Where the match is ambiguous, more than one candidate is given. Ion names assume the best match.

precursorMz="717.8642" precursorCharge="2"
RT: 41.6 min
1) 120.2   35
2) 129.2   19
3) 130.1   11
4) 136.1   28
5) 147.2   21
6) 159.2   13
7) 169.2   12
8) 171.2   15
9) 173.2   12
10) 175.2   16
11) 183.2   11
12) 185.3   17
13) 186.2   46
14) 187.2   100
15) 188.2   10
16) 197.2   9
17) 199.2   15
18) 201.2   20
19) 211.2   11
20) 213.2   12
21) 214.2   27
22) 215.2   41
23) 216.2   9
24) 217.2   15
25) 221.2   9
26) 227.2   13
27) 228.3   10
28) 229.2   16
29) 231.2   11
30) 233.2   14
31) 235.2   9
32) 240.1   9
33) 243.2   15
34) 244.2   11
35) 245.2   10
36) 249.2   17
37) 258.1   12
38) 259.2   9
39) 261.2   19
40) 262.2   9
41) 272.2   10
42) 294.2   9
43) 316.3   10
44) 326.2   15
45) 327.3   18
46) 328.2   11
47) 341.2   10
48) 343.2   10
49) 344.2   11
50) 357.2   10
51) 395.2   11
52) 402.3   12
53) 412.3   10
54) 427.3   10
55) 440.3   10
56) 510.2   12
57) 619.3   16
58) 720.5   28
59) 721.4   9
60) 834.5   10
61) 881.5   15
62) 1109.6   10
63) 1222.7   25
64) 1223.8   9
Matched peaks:
ion	m/z
y1	175.2
y3	402.3
b2	214.2
b3	327.3
y2-NH3	272.2
b2-NH3	197.2
a2	186.2
imm(F)	120.2
Candidates:
* NVIEVFSEDLNR | very likely
Modified residues: none
Theoretical neutral mass: 1433.7151 Da
Intensity explained: 17%
Cleavages seen: 4 of 11
Protein match: Uncharacterized protein LOC725844 (LOC725844, A0A7M7G1Z6)
Protein positions: 114-125
Taxon: Apis mellifera

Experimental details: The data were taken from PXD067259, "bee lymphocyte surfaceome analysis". The sample comes from Apis mellifera. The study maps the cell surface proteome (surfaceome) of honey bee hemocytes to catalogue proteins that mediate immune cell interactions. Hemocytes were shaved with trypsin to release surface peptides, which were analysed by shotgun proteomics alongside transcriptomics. Sample details: material: hemocytes; extract: cell-surface tryptic shaving peptides. The digesting enzyme was trypsin. MS instrument: Orbitrap Exploris 240 | fragmentation: HCD. The fragment scans are low resolution (about ±0.5 m/z).